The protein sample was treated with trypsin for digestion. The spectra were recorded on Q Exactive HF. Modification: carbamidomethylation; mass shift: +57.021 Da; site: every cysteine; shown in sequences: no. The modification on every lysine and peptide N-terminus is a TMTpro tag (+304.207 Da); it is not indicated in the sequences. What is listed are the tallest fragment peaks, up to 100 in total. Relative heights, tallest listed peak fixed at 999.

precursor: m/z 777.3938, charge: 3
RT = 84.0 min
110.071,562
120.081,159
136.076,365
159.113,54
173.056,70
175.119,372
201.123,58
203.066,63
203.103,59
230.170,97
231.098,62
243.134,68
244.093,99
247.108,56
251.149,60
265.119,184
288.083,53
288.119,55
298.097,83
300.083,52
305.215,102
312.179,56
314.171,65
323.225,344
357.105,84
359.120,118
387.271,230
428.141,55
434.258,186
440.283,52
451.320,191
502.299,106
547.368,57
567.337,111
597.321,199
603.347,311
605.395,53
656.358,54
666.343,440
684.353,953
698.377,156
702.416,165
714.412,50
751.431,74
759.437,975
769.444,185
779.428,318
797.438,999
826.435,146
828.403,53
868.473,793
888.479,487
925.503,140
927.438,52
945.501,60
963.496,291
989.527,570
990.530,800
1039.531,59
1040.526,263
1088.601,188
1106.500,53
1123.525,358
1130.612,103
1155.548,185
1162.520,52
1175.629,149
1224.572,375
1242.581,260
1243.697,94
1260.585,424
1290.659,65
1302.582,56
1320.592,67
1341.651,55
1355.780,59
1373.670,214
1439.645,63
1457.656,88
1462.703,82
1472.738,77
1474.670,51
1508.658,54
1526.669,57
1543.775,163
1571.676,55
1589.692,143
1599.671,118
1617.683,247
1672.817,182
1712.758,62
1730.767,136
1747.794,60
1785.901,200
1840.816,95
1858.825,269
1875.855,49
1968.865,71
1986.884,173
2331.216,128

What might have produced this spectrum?
EYSIAGDDSVTEGVTDLVR [0.99]

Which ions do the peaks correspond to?
* 136.076 = immonium Y
* 173.056 = internal-GD
* 175.119 = y(1)
* 201.123 = internal-SI
* 203.066 = internal-DS
* 203.103 = internal-TE-CO
* 231.098 = internal-TE
* 244.093 = internal-AGD
* 288.083 = internal-GDD
* 288.119 = internal-TEG
* 305.215 = cleaved tag
* 359.120 = internal-AGDD
* 387.271 = y(3)
* 434.258 = b(1)
* 502.299 = y(4)
* 597.321 = b(2)
* 603.347 = y(5)
* 656.358 = a(3)
* 666.343 = b(3)-H2O
* 684.353 = b(3)
* 702.416 = y(6)
* 759.437 = y(7)
* 769.444 = a(4)
* 779.428 = b(4)-H2O
* 797.438 = b(4)
* 868.473 = b(5)
* 888.479 = y(8)
* 925.503 = b(6)
* 989.527 = y(9)
* 1040.526 = b(7)
* 1088.601 = y(10)
* 1155.548 = b(8)
* 1175.629 = y(11)
* 1224.572 = b(9)-H2O
* 1242.581 = b(9)
* 1290.659 = y(12)
* 1341.651 = b(10)
* 1462.703 = y(14)

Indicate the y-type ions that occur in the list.
y1, y3, y4, y5, y6, y7, y8, y9, y10, y11, y12 and y14.

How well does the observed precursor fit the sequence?
Error -0.6 ppm vs. calculated m/z 777.3943.

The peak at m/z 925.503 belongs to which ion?
The identity of the m/z 925.503 peak is b(6): the first 6 residues (EYSIAG), charge 1+.